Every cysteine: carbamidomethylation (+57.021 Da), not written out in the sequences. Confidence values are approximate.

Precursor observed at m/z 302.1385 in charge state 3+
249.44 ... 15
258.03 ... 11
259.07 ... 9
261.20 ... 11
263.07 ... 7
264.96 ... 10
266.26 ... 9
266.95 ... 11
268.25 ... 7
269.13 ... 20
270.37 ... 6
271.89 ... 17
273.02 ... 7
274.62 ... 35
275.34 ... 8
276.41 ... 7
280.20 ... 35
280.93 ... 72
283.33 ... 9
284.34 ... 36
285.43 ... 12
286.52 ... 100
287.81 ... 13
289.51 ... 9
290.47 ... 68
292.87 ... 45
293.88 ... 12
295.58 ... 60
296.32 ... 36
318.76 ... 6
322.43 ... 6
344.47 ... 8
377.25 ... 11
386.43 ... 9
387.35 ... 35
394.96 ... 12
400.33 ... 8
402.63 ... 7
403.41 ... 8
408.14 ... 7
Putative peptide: MHLDM(ox)NK - 0.90
Mods: oxidation on M5 | Precursor error: -0.6 ppm | Backbone bonds with an ion: 4 of 6 | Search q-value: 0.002 | Protein match: NADH dehydrogenase [ubiquinone] 1 alpha subcomplex subunit 4 (A0A8W8ND54) | Residues: 1-7 | Measured neutral mass: 903.394 Da | Residues whose order the peaks leave open: L3-D4, N6-K7
Marked peaks:
- y2, 261.20
- y3, 408.14
- y5++, 318.76
- y6++, 387.35
- b2, 269.13
- b4++, 249.44
- precursor-H2O+++, 296.32

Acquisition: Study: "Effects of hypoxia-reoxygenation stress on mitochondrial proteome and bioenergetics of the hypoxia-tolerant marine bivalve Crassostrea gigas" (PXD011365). Sample from Magallana gigas. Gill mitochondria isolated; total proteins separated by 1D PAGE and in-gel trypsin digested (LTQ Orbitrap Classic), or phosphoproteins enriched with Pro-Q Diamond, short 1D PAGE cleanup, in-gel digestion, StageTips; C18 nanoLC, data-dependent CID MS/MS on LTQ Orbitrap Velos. Sample conditions: material: gill mitochondria; extract: phosphoprotein-enriched mitochondrial proteins. Proteolysis was carried out with trypsin. The fragment scans are low resolution (about ±0.5 m/z).